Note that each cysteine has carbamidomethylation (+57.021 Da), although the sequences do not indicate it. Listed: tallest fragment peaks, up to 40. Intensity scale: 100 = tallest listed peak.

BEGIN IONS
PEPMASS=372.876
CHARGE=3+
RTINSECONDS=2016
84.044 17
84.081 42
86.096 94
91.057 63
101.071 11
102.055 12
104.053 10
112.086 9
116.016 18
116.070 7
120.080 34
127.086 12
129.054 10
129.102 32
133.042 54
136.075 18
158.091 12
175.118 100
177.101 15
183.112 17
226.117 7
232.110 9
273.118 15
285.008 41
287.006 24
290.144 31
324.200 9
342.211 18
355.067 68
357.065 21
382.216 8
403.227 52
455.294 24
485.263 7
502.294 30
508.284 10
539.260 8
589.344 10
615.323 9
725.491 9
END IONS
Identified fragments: {"y1 +R": 175.118, "y2 +D": 290.144, "y3 +I": 403.227, "y4 +V": 502.294, "b3 +KNV": 342.211, "b4 +L": 455.294, "b5 +C": 615.323, "y1-NH3": 158.091, "y2-NH3": 273.118, "y4-NH3": 485.263, "b2-NH3": 226.117, "b3-H2O": 324.200, "imm. K-NH3": 84.081, "imm. L/I": 86.096, "imm. R-NH3": 112.086, "imm. C(cam)": 133.042}
Rank 1: KNVLCVIDR (99%)
Chemical formula: C47H85N15O14S | Calculated monoisotopic mass: 1115.6121 Da | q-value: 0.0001 | From protein: Uncharacterized protein (NITMOv2_3785, A0A0K2GGW2) | Location: 68-76 | Species: Nitrospira moscoviensis | Stretches of unproven order: K1-V3

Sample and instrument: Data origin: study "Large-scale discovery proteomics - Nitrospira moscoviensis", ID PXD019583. The biological source of the sample is Nitrospira moscoviensis. The sample: run type: fraction series; strain: M-1; genome: NZ_CP011801.1; material: cells; medium: NOB mineral salts medium with nitrite; setting: membrane bioreactor, steady state; extract: soluble protein fraction, high pH reversed-phase fractionated; fraction: high pH fraction 4. Digestion of the proteins employed trypsin. Which instrument? Q Exactive.